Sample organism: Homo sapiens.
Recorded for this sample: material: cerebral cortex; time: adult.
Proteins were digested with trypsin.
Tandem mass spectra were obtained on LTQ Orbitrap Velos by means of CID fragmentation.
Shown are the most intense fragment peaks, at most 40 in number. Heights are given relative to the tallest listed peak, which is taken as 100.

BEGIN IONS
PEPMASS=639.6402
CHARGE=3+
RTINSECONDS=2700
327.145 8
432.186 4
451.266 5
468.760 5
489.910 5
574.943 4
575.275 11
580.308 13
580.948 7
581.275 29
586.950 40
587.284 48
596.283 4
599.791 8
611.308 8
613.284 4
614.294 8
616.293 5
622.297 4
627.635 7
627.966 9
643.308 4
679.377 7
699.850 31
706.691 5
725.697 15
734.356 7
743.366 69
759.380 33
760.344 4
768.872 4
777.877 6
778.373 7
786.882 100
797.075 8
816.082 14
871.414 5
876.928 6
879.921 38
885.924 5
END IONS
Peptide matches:
1. ASWSSLSM[Oxidation]DEKVELYR (very high, 99%)
Formula: C83H129N21O29S
Mass error: +0.1 ppm
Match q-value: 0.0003
Protein match: Cytochrome c oxidase subunit 4 isoform 1, mitochondrial (COX4I1, P13073)
Location: 68-83
Organism: Homo sapiens
Peak annotations: 327.145 [b3-H2O], 432.186 [b4], 451.266 [y3], 468.760 [y7++], 580.308 [y4], 586.950 [y14+++], 587.284 [y14+++ 13C], 599.791 [y9++], 611.308 [y10-CH4SO++], 614.294 [b6-H2O], 643.308 [y10++], 679.377 [y5], 699.850 [y11++], 734.356 [y12-H2O++], 743.366 [y12++], 777.877 [y13-H2O++], 778.373 [y13-NH3++], 786.882 [y13++], 871.414 [y14-NH3++], 879.921 [y14++]